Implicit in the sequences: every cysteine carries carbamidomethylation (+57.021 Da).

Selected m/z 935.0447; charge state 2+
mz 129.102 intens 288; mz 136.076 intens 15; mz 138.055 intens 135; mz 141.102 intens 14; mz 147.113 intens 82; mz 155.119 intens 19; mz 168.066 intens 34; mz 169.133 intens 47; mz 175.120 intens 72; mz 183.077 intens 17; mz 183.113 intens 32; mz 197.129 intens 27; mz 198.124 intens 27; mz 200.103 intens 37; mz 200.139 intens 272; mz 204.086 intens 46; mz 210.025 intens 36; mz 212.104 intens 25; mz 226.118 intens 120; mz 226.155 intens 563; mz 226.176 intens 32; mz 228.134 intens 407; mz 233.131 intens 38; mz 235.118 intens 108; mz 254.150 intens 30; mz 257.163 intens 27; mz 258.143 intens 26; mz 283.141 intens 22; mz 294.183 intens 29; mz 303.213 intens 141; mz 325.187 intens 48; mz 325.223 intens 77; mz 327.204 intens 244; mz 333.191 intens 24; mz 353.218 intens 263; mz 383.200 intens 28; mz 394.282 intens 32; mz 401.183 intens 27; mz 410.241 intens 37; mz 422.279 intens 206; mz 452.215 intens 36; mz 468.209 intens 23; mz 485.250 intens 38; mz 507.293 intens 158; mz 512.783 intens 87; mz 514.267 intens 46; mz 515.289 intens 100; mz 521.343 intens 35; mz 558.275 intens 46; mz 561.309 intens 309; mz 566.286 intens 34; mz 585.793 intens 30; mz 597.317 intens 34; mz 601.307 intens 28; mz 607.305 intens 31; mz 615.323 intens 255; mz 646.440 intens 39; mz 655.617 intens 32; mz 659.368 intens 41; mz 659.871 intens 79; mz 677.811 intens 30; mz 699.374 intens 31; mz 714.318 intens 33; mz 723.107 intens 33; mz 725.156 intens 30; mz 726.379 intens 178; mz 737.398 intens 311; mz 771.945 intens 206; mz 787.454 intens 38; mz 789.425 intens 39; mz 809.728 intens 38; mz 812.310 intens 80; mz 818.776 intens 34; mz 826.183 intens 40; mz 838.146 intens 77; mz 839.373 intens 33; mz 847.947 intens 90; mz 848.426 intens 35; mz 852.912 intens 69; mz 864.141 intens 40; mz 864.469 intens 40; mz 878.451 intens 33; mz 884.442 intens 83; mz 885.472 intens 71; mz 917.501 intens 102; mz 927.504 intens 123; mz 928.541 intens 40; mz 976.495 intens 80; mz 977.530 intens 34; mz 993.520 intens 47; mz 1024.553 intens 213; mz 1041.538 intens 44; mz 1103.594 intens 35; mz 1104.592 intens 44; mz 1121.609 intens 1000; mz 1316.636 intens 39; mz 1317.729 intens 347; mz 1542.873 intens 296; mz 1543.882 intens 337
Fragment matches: y1 = 147.11, y2 = 333.19, y5 = 615.32, y8 = 927.50, y9 = 1024.55, y9(2+) = 512.78, y10 = 1121.61, y10(2+) = 561.31, y12 = 1317.73, y12(2+) = 659.37, y14 = 1542.87, y14(2+) = 771.95, b2 = 228.13, b3 = 327.20, y1-H2O = 129.10, y10-H2O = 1103.59, y10-NH3 = 1104.59, a2 = 200.14, int(VP-CO) = 169.13, int(VP) = 197.13, int(PN) = 212.10, int(PK) = 226.16, int(PNA) = 283.14, int(PVP) = 294.18, int(VPK) = 325.22, int(PPSK) = 410.24, int(PPPSK) = 507.29, y14 iso1 = 1543.88
Peptide call: NLVPKPVPPPSKPNAWK
Posterior probability: 0.99
PTMs: none; Chemical formula: C89H141N23O21; Calculated mass: 1868.0672 Da; Share of listed intensity explained: 58%; Bonds covered: 9 of 16; Observed mass: 1868.075 Da; Order not shown by the fragments: N1-L2, P4-K5, P6-V7, P10-K12, P13-A15

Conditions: Sample species: Homo sapiens. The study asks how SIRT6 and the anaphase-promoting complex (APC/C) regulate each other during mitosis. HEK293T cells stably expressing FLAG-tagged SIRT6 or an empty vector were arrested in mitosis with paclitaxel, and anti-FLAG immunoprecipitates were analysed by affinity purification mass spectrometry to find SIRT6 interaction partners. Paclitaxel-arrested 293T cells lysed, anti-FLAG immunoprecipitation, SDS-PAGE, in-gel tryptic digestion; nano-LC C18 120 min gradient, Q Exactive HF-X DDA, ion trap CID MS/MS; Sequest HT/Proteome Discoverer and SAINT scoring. Sample details: strain: HEK293T; material: cells; treatment: paclitaxel (mitotic arrest); time: mitosis; medium: DMEM with 10% fetal bovine serum; extract: anti-FLAG immunoprecipitation, in-gel digest. Digestion of the proteins employed trypsin. Fragmented by HCD.